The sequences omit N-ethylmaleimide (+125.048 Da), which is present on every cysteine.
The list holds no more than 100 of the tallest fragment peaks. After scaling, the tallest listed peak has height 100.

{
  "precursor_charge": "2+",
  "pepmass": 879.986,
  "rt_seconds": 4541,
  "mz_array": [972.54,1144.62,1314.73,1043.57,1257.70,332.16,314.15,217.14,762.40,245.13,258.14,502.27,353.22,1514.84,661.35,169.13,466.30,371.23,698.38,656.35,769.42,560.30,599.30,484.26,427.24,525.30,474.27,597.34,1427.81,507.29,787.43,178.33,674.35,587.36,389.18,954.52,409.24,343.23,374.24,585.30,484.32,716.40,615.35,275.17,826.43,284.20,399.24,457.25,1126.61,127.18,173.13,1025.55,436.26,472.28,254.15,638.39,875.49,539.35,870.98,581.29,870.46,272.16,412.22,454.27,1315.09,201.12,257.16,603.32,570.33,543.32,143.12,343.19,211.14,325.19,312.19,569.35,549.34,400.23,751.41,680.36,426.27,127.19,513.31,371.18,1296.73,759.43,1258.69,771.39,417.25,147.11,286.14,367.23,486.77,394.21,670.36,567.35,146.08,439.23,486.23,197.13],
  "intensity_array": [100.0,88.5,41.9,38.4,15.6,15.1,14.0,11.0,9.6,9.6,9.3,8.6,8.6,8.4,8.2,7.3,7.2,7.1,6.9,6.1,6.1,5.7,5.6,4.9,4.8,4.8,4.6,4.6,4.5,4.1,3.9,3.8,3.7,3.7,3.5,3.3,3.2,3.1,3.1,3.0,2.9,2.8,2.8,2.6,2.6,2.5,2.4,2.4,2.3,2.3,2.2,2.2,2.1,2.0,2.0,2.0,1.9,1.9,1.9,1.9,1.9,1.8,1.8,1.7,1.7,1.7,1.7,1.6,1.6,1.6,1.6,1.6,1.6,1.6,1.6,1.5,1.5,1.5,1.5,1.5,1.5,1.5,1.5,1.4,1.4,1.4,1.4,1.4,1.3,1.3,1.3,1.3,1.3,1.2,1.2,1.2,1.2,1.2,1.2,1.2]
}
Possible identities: {"LMSLGITAPLTTGEVQK": "99%"}
Chemical formula: C77H135N19O25S
Monoisotopic mass: 1757.9597 Da
Explained intensity: 78%
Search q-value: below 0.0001
Source protein: Nuclear segregation protein Bfr1 (FGENESH: predicted gene_11.119, A0A0K3CM39)
Species: Rhodotorula toruloides
Neutral mass: 1757.957 Da
Specificity: one end was not made by the enzyme
Labelled peaks:
- 147.11: y1
- 275.17: y2
- 374.24: y3
- 560.30: y5
- 661.35: y6
- 762.40: y7
- 875.49: y8
- 972.54: y9
- 486.77: y9 2+
- 1043.57: y10
- 1144.62: y11
- 1257.70: y12
- 1314.73: y13
- 1427.81: y14
- 1514.84: y15
- 245.13: b2
- 332.16: b3
- 502.27: b5
- 615.35: b6
- 716.40: b7
- 787.43: b8
- 257.16: y2-H2O
- 258.14: y2-NH3
- 954.52: y9-H2O
- 1126.61: y11-H2O
- 314.15: b3-H2O
- 427.24: b4-H2O
- 484.26: b5-H2O
- 597.34: b6-H2O
- 769.42: b8-H2O
- 217.14: a2
- 474.27: a5
- 587.36: a6
- 870.98: parent-H2O 2+
- 173.13: internal-SL-CO
- 201.12: internal-SL
- 211.14: internal-PL
- 254.15: internal-GIT-H2O
- 272.16: internal-GIT
- 284.20: internal-LGI
- 286.14: internal-GEV
- 312.19: internal-PLT
- 371.23: internal-SLGI
- 389.18: internal-MSLG
- 599.30: internal-PLTTGE

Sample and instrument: The study covers Yarrowia lipolytica and Rhodotorula toruloides. Recorded for this sample: strain: IFO0880; material: cells; method: label-free data-dependent acquisition, Orbitrap Fusion Lumos. Proteolytic enzyme: trypsin. Ions fragmented via HCD.